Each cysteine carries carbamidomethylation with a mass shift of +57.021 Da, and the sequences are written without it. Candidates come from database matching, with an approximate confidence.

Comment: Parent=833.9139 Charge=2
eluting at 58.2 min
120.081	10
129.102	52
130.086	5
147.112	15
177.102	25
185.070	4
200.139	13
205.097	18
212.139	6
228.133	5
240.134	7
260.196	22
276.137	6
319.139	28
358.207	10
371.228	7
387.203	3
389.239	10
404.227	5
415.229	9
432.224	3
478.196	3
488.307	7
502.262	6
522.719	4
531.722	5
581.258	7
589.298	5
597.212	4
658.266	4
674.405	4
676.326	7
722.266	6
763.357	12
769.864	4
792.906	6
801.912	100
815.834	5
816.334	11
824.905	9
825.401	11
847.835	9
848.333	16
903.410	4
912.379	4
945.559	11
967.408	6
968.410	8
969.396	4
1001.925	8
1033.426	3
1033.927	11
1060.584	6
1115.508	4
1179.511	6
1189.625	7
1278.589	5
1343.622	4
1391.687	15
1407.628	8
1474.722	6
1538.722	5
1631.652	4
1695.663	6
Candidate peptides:
1. KM(+15.99)SDEDIGTSVVELK [99%]
Error: +0.1 ppm
From protein: Large ribosomal subunit protein uL29c (AXG93_4485s1200, A0A176WH53)
Organism: Marchantia polymorpha
Measured neutral mass: 1665.813 Da
Annotation: 147.112: y1, 260.196: y2, 389.239: y3, 488.307: y4, 674.405: y6, 945.559: y9, 1060.584: y10, 1189.625: y11, 1391.687: y13, 1538.722: y14, 769.864: y14++, 276.137: b2, 478.196: b4, 722.266: b6, 1179.511: b11, 1278.589: b12, 1407.628: b13, 129.102: y1-H2O, 130.086: y1-NH3, 371.228: y3-H2O, 1474.722: y14-CH4SO, 212.139: b2-CH4SO, 658.266: b6-CH4SO, 531.722: b10-H2O++, 581.258: b11-H2O++, 1343.622: b13-CH4SO, 801.912: p-CH4SO++, 824.905: p-H2O++, 825.401: p-NH3++
Probably co-isolated: GFNIGGEKPPGDDDMGM(+15.99)SSSSGPGGK, 3+, precursor 833.02. Ions: 205.097: b2, 319.139: b3, 358.207: y4, 415.229: y5, 432.224: b4, 502.262: y6, 676.326: y8, 763.357: y9, 967.408: y11

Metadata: Species: Marchantia polymorpha. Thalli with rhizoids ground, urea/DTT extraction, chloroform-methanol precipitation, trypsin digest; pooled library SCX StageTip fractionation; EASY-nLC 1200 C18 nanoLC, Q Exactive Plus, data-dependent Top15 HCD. Protease used: trypsin. The measurements used Q Exactive Plus as the mass spectrometer and HCD for fragmentation.